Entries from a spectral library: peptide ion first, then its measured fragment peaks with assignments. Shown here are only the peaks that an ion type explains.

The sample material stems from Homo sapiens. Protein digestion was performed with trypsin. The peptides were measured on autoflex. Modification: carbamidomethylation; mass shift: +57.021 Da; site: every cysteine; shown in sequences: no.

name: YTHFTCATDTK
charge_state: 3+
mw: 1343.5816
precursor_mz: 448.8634
peaks:
- [232.07, 139, "internal CA"]
- [248.16, 570, "y(2)"]
- [285.14, 152, "internal HF"]
- [345.17, 184, "y(3)-H2O"]
- [363.18, 160, "y(3)"]
- [402.18, 421, "b(3)"]
- [446.22, 181, "y(4)-H2O"]
- [464.23, 708, "y(4)"]
- [517.26, 177, "y(5)-H2O"]
- [535.27, 1000, "y(5)"]
- [540.74, 139, "y(9)^2+"]
- [549.24, 208, "b(4)"]
- [632.27, 277, "b(5)-H2O"]
- [650.29, 561, "b(5)"]
- [695.30, 391, "y(6)"]
- [792.32, 230, "b(6)-H2O"]
- [943.41, 331, "y(8)"]
P(correct): 99%

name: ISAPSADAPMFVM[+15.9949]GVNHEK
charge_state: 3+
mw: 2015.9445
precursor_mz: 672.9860
peaks:
- [254.15, 133, "b(3)-H2O"]
- [371.15, 145, "internal PSAD"]
- [396.19, 158, "y(3)-NH3"]
- [442.19, 205, "internal PSADA"]
- [527.25, 291, "y(4)"]
- [606.28, 195, "y(17)^3+"]
- [652.81, 402, "y(11)^2+"]
- [683.35, 506, "y(6)"]
- [781.35, 207, "y(14)^2+"]
- [824.88, 182, "y(15)^2+"]
- [830.38, 492, "y(7)"]
- [841.41, 241, "y(16)-CH4SO^2+"]
- [873.40, 1000, "y(16)^2+"]
- [908.92, 207, "y(17)^2+"]
- [909.43, 264, "y(17)^2+ 13C"]
- [929.45, 189, "y(8)"]
- [952.43, 356, "y(18)^2+"]
- [1076.51, 316, "y(9)"]
- [1187.57, 112, "b(12)"]
P(correct): 99%